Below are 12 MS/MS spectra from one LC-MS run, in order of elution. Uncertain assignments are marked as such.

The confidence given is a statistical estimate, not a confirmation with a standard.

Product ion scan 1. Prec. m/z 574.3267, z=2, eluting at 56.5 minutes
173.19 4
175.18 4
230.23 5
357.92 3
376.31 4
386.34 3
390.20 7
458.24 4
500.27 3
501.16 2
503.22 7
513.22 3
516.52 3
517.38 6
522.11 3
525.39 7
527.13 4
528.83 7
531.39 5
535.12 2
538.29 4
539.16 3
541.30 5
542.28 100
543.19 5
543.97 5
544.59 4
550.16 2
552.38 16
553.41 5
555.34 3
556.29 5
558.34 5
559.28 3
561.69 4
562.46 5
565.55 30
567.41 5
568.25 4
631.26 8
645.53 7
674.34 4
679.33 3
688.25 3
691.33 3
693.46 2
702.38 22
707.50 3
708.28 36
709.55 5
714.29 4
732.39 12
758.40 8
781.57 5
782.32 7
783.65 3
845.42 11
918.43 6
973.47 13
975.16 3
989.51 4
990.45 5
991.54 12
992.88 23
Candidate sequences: {"[TMT6plex]-C[Carbamidomethyl]IQTLQR": "80%", "something else": "20%"}
Observed mass: 1146.639 Da
Peak assignments:
175.18  y1+
390.20  b1+
500.27  y4-NH3+
503.22  b2+
565.55  precursor-H2O++
631.26  b3+
714.29  b4-H2O+
732.39  b4+
758.40  y6+
845.42  b5+
973.47  b6+

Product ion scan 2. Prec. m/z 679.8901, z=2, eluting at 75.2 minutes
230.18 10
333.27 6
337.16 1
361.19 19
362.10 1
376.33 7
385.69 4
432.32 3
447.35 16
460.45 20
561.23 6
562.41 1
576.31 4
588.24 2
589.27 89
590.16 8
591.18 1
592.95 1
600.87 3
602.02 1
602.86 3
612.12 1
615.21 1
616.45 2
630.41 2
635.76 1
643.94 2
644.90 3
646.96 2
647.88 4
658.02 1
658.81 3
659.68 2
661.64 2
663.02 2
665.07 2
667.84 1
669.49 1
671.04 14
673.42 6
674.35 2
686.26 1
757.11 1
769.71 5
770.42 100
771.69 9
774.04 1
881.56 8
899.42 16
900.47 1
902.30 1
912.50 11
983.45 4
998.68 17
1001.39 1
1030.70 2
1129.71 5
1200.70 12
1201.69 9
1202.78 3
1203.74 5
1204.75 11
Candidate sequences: no reliable match
Observed mass: 1357.766 Da

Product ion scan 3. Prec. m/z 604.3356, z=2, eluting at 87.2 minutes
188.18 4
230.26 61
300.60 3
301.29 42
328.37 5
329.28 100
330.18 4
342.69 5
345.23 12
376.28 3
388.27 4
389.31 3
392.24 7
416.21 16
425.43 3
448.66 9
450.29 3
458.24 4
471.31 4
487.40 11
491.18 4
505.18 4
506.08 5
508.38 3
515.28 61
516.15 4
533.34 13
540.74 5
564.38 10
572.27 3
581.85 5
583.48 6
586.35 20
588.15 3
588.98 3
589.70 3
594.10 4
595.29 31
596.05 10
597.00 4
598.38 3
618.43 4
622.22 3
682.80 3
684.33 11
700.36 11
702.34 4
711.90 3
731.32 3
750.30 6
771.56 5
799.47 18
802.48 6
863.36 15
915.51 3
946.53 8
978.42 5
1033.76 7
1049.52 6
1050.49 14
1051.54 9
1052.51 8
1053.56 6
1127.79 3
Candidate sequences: {"[TMT6plex]-DIQNVFSR": "98%"}
Share of listed intensity explained: 20%
Backbone bonds with an ion: 6 of 7
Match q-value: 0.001
Protein match: Microtubule-associated protein (PAPYR_7982, A0ABQ8UH79)
Observed mass: 1206.657 Da
Peak assignments:
345.23  b1+
392.24  y3-NH3+
458.24  b2+
491.18  y4-NH3+
508.38  y4+
586.35  b3+
595.29  precursor-H2O++
700.36  b4+
799.47  b5+
863.36  y7+
946.53  b6+

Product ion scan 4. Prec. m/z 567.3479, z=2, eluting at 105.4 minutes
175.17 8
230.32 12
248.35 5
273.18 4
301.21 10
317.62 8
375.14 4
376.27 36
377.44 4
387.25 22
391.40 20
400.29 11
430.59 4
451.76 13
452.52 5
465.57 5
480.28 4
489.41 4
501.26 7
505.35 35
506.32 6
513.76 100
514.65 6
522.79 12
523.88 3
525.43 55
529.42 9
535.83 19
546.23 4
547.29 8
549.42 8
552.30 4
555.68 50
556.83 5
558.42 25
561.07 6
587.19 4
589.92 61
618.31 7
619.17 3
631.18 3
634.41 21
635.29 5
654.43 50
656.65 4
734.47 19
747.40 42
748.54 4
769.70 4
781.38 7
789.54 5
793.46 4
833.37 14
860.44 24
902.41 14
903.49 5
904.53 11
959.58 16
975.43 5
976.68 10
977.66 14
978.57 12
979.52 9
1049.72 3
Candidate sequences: {"[TMT6plex]-AVFAELVR": "95%"}
Share of listed intensity explained: 25%
Backbone bonds with an ion: 7 of 7
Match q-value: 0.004
Protein match: Uncharacterized protein (PAPYR_921, A0ABQ8UT47)
Observed mass: 1132.681 Da
Peak assignments:
175.17  y1+
273.18  a1+
301.21  b1+
387.25  y3+
400.29  b2+
529.42  b3-H2O+
547.29  b3+
558.42  precursor-H2O++
618.31  b4+
619.17  b4+ isotope
734.47  y6+
747.40  b5+
748.54  b5+ isotope
833.37  y7+
860.44  b6+
959.58  b7+

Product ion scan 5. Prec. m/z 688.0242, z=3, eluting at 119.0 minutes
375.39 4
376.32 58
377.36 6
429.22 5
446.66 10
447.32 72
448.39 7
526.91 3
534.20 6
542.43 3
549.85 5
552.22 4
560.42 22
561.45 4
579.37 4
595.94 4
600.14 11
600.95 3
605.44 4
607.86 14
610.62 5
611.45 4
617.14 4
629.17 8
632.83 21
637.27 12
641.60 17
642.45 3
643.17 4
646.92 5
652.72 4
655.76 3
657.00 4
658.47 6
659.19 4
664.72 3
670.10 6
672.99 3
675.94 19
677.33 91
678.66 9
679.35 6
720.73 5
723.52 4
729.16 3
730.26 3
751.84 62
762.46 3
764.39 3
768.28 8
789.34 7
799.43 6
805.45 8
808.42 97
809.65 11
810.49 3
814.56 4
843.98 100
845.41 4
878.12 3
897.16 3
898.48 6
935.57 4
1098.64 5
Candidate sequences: {"[TMT6plex]-ADADEFGYTTAMIAK[TMT6plex]": "95%"}
Share of listed intensity explained: 64%
Backbone bonds with an ion: 7 of 14
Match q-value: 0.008
Protein match: Geranylgeranyl transferase type-2 subunit alpha (PAPYR_530, A0ABQ8UWR1)
Observed mass: 2061.051 Da
Peak assignments:
376.32  y1+
377.36  y1+ isotope
447.32  y2+
448.39  y2+ isotope
560.42  y3+
561.45  y3+ isotope
600.14  b9++
677.33  b11-H2O++
751.84  b12++
762.46  y5+
808.42  b13++
843.98  b14++
935.57  b7+
1098.64  b8+

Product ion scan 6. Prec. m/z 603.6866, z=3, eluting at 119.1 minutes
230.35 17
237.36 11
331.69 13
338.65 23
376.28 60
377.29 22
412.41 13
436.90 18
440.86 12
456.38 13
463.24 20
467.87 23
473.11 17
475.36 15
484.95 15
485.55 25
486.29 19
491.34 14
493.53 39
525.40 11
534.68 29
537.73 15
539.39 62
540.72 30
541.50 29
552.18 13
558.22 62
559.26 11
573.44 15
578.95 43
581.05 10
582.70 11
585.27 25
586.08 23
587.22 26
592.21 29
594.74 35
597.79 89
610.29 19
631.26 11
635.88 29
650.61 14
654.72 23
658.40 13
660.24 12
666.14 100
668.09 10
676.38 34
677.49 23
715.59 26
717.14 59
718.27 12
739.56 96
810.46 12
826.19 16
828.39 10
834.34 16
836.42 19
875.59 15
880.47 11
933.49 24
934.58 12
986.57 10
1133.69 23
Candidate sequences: not identified
Observed mass: 1808.038 Da

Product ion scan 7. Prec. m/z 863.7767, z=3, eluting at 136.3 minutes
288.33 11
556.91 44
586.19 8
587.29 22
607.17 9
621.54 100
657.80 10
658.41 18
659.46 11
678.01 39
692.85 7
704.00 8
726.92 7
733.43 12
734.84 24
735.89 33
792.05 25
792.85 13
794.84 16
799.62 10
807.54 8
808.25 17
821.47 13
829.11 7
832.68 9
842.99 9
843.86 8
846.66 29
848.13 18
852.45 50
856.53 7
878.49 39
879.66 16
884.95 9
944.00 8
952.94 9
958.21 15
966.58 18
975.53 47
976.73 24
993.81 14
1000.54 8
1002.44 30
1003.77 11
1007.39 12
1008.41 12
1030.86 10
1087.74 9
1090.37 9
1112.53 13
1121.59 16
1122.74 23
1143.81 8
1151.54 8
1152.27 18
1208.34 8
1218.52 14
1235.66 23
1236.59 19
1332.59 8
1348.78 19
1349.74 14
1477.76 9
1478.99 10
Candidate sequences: none found
Observed mass: 2588.308 Da

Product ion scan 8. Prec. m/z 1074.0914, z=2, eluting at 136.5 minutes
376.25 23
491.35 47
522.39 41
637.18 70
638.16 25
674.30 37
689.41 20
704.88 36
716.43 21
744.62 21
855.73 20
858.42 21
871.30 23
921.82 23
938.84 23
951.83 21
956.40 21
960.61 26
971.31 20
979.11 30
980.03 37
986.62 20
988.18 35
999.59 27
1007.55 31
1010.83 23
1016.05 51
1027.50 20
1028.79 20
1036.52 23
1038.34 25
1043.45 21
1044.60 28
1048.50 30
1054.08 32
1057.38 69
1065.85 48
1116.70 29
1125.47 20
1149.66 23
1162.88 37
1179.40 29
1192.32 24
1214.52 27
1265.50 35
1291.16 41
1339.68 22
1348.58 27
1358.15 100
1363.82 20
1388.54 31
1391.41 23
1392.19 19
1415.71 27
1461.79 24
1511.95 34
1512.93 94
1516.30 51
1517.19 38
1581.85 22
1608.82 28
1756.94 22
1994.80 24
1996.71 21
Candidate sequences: no reliable match
Observed mass: 2146.168 Da

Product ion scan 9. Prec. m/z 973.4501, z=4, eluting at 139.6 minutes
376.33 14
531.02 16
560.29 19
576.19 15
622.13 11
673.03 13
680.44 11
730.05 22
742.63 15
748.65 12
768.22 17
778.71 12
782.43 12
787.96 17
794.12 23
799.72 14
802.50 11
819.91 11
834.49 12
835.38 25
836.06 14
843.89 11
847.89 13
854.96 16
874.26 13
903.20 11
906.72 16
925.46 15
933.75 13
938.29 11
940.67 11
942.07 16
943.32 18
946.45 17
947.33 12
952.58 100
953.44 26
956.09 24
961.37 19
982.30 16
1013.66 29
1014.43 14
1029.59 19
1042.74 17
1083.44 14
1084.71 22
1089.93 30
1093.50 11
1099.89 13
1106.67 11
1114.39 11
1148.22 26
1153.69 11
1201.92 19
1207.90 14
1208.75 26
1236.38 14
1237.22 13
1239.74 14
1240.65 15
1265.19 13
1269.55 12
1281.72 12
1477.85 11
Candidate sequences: {"[TMT6plex]-AQFPEC[Carbamidomethyl]VSLTNPLNQQTC[Carbamidomethyl]GSC[Carbamidomethyl]WTFSSTGAAADR": "90%"}
Share of listed intensity explained: 13%
Backbone bonds with an ion: 9 of 32
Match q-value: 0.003
Protein match: C1 family cathepsin B20 (PAPYR_8095, A0ABQ8UIH0)
Observed mass: 3889.771 Da
Peak assignments:
560.29  y6+
576.19  b3+
802.50  b5+
835.38  y9+
982.30  y10+
1083.44  y11+
1207.90  y22++
1265.19  y23++
1269.55  y12+

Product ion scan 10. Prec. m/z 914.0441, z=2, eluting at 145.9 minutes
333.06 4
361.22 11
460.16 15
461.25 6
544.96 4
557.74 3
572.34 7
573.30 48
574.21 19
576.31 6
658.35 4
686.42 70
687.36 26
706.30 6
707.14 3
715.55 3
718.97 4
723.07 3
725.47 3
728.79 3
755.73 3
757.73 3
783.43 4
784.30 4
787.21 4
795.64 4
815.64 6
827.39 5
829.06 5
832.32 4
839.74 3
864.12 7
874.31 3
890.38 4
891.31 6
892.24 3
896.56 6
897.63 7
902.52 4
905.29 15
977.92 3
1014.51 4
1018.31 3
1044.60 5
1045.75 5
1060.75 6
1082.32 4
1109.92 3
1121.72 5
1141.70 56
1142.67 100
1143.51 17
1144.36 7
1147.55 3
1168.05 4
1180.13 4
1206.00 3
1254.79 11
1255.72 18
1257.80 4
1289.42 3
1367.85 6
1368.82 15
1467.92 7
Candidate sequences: {"[TMT6plex]-MVLLPPQIPLTGYR": "70%", "something else": "30%"}
Observed mass: 1826.074 Da
Peak assignments:
333.06  a1+
361.22  b1+
460.16  b2+
461.25  b2+ isotope
573.30  b3+
574.21  b3+ isotope
658.35  a4+
686.42  b4+
687.36  b4+ isotope
706.30  y6+
707.14  y6+ isotope
783.43  b5+
905.29  precursor-H2O++
1044.60  y9+
1121.72  b8+
1141.70  y10+
1254.79  y11+
1367.85  y12+

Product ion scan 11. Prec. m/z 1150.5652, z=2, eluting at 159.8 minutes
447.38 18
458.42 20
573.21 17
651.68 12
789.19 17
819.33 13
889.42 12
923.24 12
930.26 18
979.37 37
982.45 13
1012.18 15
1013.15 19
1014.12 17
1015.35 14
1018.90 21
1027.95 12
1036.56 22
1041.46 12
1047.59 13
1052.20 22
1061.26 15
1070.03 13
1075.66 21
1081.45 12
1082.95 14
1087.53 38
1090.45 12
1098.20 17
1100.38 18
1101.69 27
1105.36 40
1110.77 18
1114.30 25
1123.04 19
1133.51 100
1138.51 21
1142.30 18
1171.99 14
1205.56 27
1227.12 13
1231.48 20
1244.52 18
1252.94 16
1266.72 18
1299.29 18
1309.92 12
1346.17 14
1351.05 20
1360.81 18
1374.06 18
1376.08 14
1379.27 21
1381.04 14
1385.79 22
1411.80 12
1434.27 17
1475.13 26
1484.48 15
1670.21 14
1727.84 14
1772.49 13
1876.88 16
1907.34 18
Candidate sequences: unidentified
Observed mass: 2299.116 Da

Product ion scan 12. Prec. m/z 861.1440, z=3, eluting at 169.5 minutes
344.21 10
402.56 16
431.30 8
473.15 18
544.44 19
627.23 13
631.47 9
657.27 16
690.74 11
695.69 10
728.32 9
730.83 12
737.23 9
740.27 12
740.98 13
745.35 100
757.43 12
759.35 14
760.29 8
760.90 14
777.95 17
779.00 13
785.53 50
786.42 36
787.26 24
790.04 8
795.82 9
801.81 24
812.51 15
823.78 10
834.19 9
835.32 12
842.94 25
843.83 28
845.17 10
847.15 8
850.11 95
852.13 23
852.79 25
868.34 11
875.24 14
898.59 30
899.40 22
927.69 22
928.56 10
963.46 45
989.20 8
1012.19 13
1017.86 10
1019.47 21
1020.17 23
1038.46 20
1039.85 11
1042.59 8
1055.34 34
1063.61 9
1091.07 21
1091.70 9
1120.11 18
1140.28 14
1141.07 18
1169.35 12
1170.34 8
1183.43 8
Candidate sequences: {"[TMT6plex]-NSPVIQNSDTLDGLLGALAAVGAR": "99%"}
Share of listed intensity explained: 26%
Backbone bonds with an ion: 10 of 23
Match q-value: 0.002
Protein match: Protein kinase domain-containing protein (PAPYR_10416, A0ABQ8U8P5)
Observed mass: 2580.410 Da
Peak assignments:
344.21  b1+
431.30  b2+
473.15  y5+
544.44  y6+
627.23  b4+
657.27  y7+
728.32  y8+
785.53  y9+
898.59  y10+
899.40  y10+ isotope
927.69  b16++
963.46  b17++
1055.34  b19++
1140.28  b21++

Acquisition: The biological material was derived from Paratrimastix pyriformis. Sample details: material: cells; tmt channels: differential centrifugation subcellular fractions (LOPIT). The protein sample was treated with trypsin for digestion. Setup: Orbitrap Fusion, CID. Fragment tolerance: 0.5 m/z.